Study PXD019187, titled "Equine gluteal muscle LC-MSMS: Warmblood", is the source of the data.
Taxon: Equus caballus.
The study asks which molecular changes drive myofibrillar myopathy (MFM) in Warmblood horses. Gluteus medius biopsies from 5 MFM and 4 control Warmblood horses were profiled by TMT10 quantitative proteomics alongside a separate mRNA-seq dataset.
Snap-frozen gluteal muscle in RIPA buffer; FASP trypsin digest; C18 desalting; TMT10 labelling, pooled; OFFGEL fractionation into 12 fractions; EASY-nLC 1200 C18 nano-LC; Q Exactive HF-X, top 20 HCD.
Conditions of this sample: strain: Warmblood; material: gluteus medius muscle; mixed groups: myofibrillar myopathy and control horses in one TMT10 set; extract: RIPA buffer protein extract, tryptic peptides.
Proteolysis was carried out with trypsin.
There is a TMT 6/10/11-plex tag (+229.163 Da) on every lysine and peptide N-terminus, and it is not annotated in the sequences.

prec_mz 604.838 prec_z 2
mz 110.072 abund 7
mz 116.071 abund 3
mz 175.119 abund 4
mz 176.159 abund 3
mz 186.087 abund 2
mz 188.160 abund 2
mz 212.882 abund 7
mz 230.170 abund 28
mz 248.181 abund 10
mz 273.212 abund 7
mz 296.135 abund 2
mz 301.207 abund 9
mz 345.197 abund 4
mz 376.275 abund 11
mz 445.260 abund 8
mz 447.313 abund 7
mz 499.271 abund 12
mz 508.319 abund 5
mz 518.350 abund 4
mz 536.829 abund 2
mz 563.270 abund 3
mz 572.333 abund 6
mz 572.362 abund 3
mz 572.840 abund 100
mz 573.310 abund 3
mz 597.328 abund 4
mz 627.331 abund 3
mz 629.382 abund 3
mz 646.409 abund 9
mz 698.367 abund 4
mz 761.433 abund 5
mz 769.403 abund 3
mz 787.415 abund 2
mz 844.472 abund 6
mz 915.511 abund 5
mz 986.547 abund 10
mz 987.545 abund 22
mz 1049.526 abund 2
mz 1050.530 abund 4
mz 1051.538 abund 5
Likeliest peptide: AM(+15.99)DQAAK 0.99
Elemental formula: C45[13C]8H91N11[15N]2O16S | Explained intensity: 63% | Backbone bonds with an ion: 6 of 6 | From protein: Synuclein gamma (SNCG, A0A9L0TEJ9)
Explained peaks:
376.275,y1
447.313,y2
518.350,y3
646.409,y4
761.433,y5
301.207,b1
563.270,b3
629.382,y4-NH3
844.472,y6-CH4SO
499.271,b3-CH4SO
627.331,b4-CH4SO
698.367,b5-CH4SO
769.403,b6-CH4SO
273.212,a1
572.840,precursor-CH4SO^2
230.170,whole tag